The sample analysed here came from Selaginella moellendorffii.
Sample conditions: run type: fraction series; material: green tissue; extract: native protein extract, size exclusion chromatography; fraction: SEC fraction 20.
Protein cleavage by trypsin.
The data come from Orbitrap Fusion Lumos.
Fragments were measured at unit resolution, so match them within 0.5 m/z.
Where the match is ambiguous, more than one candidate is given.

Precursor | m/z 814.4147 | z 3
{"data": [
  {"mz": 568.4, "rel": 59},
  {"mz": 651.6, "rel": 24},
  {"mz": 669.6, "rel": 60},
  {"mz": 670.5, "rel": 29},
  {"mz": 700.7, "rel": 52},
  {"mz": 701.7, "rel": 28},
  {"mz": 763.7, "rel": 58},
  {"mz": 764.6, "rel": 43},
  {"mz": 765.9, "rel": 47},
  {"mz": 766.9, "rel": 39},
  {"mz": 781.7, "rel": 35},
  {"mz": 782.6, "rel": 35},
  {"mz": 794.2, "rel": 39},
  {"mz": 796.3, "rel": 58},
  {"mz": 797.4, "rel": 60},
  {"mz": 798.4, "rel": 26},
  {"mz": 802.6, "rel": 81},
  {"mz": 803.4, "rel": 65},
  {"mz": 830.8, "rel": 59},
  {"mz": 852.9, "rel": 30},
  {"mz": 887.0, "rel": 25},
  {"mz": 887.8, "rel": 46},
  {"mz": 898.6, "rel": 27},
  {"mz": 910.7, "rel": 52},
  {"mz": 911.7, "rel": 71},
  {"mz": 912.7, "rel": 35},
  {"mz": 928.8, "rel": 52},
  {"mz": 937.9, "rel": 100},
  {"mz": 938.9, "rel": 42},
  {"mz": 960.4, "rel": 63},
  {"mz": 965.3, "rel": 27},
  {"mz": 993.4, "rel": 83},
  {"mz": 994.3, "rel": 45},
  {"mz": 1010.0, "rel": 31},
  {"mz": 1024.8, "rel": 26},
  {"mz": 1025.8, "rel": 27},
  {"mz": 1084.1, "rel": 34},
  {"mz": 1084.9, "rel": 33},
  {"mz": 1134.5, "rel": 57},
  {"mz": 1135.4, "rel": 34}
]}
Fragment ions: 568.4: y4; 669.6: y5; 782.6: y6; 911.7: y7; 1024.8: y8; 763.7: b7; 910.7: b8; 830.8: b15++; 887.0: b16++; 937.9: b17++; 1134.5: b20++; 651.6: y5-H2O; 670.5: y5 isotope; 912.7: y7 isotope
Proposed peptides:
1. LPDNPIIFASDSFLELTEYTR, probability 0.90
Elemental formula: C112H169N25O36
Calculated monoisotopic mass: 2440.2162 Da
Precursor mass error: +2.5 ppm
Intensity explained: 38%
Measured neutral mass: 2440.222 Da